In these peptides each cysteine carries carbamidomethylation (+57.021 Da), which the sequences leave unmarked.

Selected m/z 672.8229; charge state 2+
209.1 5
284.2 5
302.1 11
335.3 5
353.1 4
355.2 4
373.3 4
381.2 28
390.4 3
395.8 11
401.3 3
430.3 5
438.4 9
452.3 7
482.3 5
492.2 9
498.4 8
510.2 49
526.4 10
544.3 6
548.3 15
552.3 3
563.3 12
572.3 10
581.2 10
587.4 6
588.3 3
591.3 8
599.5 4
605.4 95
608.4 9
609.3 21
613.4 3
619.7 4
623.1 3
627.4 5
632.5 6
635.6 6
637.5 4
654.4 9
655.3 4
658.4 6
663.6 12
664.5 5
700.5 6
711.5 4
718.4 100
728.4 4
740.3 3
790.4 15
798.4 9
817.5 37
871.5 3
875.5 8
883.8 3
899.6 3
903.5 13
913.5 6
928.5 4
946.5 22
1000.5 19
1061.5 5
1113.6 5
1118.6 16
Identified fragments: y5 at 548.3, y6 at 605.4, y7 at 718.4, y8 at 817.5, y9 at 946.5, y10 at 1061.5, y11 at 1118.6, y12++ at 608.4, b3 at 284.2, b6 at 627.4, b7 at 740.3, y3-NH3 at 373.3, y6-H2O at 587.4, y9-H2O at 928.5, b2-H2O at 209.1, b4-H2O at 381.2, b5-H2O at 510.2, b6-H2O at 609.3, parent-H2O++ at 663.6
Best match: EPGDEVIGGTTNR
Match confidence: very strong
Modified residues: none | Elemental formula: C54H89N17O23 | Monoisotopic mass: 1343.6317 Da | Precursor mass error: -0.4 ppm | Matched intensity: 60% | Cleavages seen: 8 of 12 | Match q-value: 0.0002 | Residues whose order the peaks leave open: G9-R13

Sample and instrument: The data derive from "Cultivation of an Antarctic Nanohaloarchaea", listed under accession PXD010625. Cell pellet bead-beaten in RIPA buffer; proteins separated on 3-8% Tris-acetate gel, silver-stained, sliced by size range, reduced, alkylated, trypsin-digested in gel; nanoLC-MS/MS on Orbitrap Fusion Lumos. The sample: run type: fraction series; organism: Candidatus Nanohaloarchaeum antarcticus with Halorubrum lacusprofundi (enrichment co-culture); material: cells (whole cell protein extract); extract: SDS-PAGE gel slice, in-gel trypsin digest; fraction: gel slice 95-175 kDa. The enzyme used for digestion was trypsin. Tandem mass spectra were obtained on Orbitrap Fusion Lumos. Expect fragment mass errors of up to 0.5 m/z.